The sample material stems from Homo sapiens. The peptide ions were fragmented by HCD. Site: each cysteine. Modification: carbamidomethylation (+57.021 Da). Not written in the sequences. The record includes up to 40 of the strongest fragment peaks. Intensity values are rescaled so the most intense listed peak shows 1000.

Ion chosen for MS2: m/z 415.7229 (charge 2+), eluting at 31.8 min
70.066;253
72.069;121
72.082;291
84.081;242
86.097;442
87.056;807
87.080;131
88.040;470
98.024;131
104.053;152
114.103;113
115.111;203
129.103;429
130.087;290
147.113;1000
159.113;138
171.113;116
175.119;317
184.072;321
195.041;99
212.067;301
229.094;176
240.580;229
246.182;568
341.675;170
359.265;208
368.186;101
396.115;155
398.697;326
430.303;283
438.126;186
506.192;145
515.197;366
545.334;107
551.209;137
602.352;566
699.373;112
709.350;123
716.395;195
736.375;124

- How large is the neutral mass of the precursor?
  Take the m/z, subtract 1.00728, multiply what remains by 2, and you get 829.431 Da.

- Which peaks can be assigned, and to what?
  147.113 → y1
246.182 → y2
359.265 → y3
430.303 → y4
545.334 → y5
602.352 → y6
716.395 → y7
229.094 → b2
129.103 → y1-H2O
130.087 → y1-NH3
699.373 → y7-NH3
212.067 → b2-NH3
87.056 → a1
72.082 → V immonium
84.081 → K-NH3 immonium
86.097 → L/I immonium
88.040 → D immonium

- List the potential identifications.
    NNGDAIVK | 99%

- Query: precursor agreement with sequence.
  The theoretical m/z is 415.7220, which gives an error of +2.2 ppm.